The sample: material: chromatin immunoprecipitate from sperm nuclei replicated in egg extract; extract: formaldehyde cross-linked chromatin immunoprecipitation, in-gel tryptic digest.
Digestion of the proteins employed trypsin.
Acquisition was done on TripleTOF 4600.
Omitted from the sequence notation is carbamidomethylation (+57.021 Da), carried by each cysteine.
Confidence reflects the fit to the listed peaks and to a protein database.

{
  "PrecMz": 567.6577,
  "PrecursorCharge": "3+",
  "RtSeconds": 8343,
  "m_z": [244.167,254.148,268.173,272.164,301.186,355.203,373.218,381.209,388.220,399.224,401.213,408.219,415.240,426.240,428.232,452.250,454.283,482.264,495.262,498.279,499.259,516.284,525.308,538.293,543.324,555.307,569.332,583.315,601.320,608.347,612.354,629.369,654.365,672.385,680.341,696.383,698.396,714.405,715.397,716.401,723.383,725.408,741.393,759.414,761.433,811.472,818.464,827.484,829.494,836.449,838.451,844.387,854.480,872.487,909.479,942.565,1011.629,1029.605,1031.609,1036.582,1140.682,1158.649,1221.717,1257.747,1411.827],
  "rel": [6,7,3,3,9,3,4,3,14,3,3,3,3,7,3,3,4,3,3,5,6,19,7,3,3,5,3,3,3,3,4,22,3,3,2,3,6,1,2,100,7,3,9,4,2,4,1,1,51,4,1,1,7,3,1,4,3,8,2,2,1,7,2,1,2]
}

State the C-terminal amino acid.
It is lysine (K).

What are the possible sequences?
{"GTLTAVESILSLQSGPK": "99%"}

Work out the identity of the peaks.
244.167 y2, 254.148 b3-H2O, 272.164 b3, 301.186 y3, 355.203 b4-H2O, 373.218 b4, 388.220 y4, 415.240 y8(2+), 426.240 b5-H2O, 498.279 y5-H2O, 499.259 y5-NH3, 516.284 y5, 525.308 b6-H2O, 543.324 b6, 629.369 y6, 654.365 b7-H2O, 698.396 y7-H2O, 715.397 y14(2+), 716.401 y7, 741.393 b8-H2O, 811.472 y8-H2O, 829.494 y8, 854.480 b9-H2O, 872.487 b9, 942.565 y9, 1029.605 y10, 1158.649 y11